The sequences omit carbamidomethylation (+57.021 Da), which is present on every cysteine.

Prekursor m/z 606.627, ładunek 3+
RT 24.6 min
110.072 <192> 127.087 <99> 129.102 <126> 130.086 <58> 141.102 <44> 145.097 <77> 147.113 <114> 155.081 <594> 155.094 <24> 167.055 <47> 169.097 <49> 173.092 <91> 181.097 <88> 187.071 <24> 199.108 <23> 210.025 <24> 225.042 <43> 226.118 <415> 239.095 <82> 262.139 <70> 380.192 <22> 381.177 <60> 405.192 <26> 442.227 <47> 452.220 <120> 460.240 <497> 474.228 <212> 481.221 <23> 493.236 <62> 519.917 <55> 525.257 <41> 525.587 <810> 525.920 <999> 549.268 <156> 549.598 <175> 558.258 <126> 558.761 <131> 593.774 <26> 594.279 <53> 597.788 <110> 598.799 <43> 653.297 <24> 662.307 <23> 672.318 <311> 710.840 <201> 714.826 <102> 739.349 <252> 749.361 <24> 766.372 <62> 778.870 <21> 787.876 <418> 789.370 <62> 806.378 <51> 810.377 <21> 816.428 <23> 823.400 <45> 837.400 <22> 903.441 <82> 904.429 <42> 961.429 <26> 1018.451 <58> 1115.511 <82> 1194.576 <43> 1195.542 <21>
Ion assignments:
ion	m/z
y16^3+ M+1	525.920
y16^3+	525.587
b2-H2O	155.081
y4	460.240
y16^2+	787.876
b3-H2O	226.118
y6	672.318
y15^2+	739.349
y14^2+	710.840
H immonium	110.072
y17^3+ M+1	549.598
y17^3+	549.268
y1-H2O	129.102
y1	147.113
y12^2+	597.788
b2	173.092
internal-PT-H2O	181.097
a2	145.097
y2	262.139
internal-PGPE	381.177
y1-NH3	130.086
internal-AP	169.097
y4-H2O	442.227
y17^2+	823.400
internal-AP-CO	141.102
y12	1194.576
y7^2+	405.192
internal-EG	187.071
internal-PT	199.108
y13^2+	662.307
b5-H2O	380.192
b17^2+	778.870
Call: ATAPGPEGGGTLHPN(+0.98)PTDK
ID confidence: secure
Modified residues: deamidation on N15; Chemical formula: C77H120N22O29; Share of listed intensity explained: 76%; Bond coverage: 11 of 18; Protein: Breast cancer anti-estrogen resistance protein 1 (BCAR1, P56945); Position in protein: 610-628

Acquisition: The sample was taken from Homo sapiens. The sample: strain: HUVEC; material: endothelial cell lysate immunoprecipitate; genotype: p130Cas 15F mutant overexpression; treatment: VEGF; time: 10 min; extract: p130Cas IP; method: nanoLC-MS/MS Q Exactive, label-free DDA. The sample was digested using trypsin. For these spectra the fragmentation method was HCD.